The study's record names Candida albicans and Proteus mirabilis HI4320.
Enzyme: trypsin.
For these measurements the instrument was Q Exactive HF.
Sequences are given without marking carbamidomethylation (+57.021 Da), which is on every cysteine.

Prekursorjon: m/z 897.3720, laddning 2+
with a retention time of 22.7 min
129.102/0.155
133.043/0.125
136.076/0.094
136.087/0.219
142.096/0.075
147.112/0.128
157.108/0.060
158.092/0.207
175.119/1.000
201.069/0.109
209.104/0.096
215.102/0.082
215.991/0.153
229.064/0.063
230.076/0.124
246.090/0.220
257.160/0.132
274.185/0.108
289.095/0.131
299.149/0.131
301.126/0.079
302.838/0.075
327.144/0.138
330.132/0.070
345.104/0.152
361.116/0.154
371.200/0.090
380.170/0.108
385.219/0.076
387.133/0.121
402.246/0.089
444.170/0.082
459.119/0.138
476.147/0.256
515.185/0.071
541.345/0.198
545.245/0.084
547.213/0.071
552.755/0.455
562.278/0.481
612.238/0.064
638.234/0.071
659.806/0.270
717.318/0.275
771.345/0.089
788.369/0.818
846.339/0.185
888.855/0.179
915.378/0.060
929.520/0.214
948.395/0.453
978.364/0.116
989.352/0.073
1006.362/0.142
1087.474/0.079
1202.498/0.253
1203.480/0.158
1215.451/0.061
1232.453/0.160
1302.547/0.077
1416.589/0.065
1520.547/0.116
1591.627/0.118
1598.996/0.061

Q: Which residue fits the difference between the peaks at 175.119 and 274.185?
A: Peak-to-peak difference 99.066; matches valine (V), residue mass 99.068.

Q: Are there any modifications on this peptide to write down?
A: Nope.

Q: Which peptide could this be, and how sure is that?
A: MNDDVDRCPECQVR
P(correct): 99%
Alternatives: none

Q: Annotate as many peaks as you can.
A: y1 at 175.119, y2 at 274.185, y3 at 402.246, y4 at 562.278, y6 at 788.369, y7 at 948.395, y8++ at 552.755, y10++ at 659.806, y11++ at 717.318, b2 at 246.090, b3 at 361.116, b4 at 476.147, b7 at 846.339, b8 at 1006.362, b10 at 1232.453, b12 at 1520.547, y1-H2O at 157.108, y1-NH3 at 158.092, y2-NH3 at 257.160, y3-NH3 at 385.219, y4-NH3 at 545.245, y6-NH3 at 771.345, y8-NH3 at 1087.474, y9-NH3 at 1202.498, y11-NH3 at 1416.589, b2-NH3 at 229.064, b4-NH3 at 459.119, b8-NH3 at 989.352, b10-NH3 at 1215.451, precursor-NH3++ at 888.855, internal-DV at 215.102, internal-ND at 230.076, internal-CQ at 289.095, internal-NDD at 345.104, internal-VDR at 371.200, internal-CPE at 387.133, internal-NDDV at 444.170, imm(C(cam)) at 133.043

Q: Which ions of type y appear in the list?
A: y1, y2, y3, y4, y6, y7, y8, y10 and y11.

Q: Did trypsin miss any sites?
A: Count: 1. Location: after R7.

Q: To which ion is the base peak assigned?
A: The peak at m/z 175.119 is y1: the last residue (R), charge 1+.